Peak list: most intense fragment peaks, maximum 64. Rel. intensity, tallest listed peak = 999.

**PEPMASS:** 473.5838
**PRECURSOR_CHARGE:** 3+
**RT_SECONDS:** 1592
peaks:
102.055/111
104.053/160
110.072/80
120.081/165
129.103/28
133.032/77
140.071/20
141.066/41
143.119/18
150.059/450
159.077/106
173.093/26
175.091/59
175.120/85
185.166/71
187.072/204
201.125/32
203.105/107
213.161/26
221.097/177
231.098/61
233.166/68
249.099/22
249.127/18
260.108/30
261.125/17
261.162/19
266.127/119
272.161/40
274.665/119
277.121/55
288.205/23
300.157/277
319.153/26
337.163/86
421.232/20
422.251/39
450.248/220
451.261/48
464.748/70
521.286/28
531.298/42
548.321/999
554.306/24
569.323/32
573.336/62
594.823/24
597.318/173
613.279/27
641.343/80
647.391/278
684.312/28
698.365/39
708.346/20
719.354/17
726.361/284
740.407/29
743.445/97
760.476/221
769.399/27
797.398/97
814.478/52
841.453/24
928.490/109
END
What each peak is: 175.120 (y1 +R); 288.205 (y2 +L); 554.306 (y4 +HE); 641.343 (y5 +S); 740.407 (y6 +V); 841.453 (y7 +T); 421.232 (y7++); 928.490 (y8 +S); 464.748 (y8++); 521.286 (y9++ +I); 594.823 (y10++ +F); 231.098 (b2 +TE); 203.105 (a2); 102.055 (E immonium); 110.072 (H immonium); 120.081 (F immonium)
Putative peptide: TEFISTVSHELR
Match probability: 90%
Could also be: none in contention
Mods: none; Chemical formula: C62H99N17O21; Intensity explained: 17%; Bonds covered: 9 of 11; Protein: histidine kinase (C3Y92_19080, A0A4P6I595); Order taken from the database: T1-E2, H9-E10
Likely also present: GEIVPYIR/2 at m/z 473.78, with 187.072 (b2); 300.157 (b3); 548.321 (y4); 647.391 (y5); 760.476 (y6)

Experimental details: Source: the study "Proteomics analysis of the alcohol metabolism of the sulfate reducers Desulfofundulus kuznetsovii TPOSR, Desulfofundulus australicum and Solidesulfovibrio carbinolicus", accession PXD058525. Mid-exponential cells pelleted, sonicated, reduced (DTT), urea-denatured, acrylamide-alkylated, protein aggregation capture on magnetic beads, on-bead trypsin digestion, C8 cleanup; label-free nLC-MS/MS on Orbitrap Exploris 480. Conditions of this sample: material: cells; genotype: wild type; treatment: electron donor: methanol; dose: 20 mM; medium: sulfate basal medium with cobalt and vitamin B12; time: mid-exponential phase. Digestion protease: trypsin. MS2 spectra: HCD, acquired on Orbitrap Exploris 480.